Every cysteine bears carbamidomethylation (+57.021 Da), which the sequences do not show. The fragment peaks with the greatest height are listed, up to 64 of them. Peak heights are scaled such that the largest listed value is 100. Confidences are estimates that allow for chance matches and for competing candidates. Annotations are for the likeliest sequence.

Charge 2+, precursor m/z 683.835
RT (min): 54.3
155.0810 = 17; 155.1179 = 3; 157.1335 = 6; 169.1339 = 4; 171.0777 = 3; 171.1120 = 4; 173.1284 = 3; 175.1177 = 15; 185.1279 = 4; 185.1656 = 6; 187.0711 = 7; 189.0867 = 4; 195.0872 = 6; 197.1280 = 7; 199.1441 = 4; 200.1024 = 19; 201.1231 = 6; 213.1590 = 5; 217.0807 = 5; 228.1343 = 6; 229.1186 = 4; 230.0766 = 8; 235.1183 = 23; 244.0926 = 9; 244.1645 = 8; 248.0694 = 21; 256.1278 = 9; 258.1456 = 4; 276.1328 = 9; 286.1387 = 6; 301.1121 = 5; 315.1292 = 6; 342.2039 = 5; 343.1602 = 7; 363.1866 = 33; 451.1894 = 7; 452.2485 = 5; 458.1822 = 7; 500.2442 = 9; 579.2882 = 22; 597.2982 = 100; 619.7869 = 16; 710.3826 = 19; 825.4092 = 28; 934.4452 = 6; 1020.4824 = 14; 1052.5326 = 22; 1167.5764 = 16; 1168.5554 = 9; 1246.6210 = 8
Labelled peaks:
y3	363.1866
y4	500.2442
y5	597.2982
y6	710.3826
y7	825.4092
y10	1052.5326
b3	200.1024
b4	315.1292
y2-H2O	258.1456
y5-H2O	579.2882
GL internal	171.1120
AD internal	187.0711
SE-CO internal	189.0867
LD-CO internal	201.1231
SE internal	217.0807
GGL internal	228.1343
LD internal	229.1186
DGG internal	230.0766
PH internal	235.1183
ADG internal	244.0926
GLD internal	286.1387
ADGG internal	301.1121
LDI internal	342.2039
DGGL internal	343.1602
PHSE internal	451.1894
ID: GAADGGLDIPHSEK [99%]
Elemental formula: C57H91N17O22 | Intensity explained: 63% | Backbone bonds with an ion: 7 of 13 | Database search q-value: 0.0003 | Measured neutral mass: 1365.655 Da | Order taken from the database: G1-A3, G5-L7, S12-K14

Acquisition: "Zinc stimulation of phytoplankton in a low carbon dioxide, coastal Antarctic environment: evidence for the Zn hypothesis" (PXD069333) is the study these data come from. The digestion used trypsin. MS used: Orbitrap Fusion.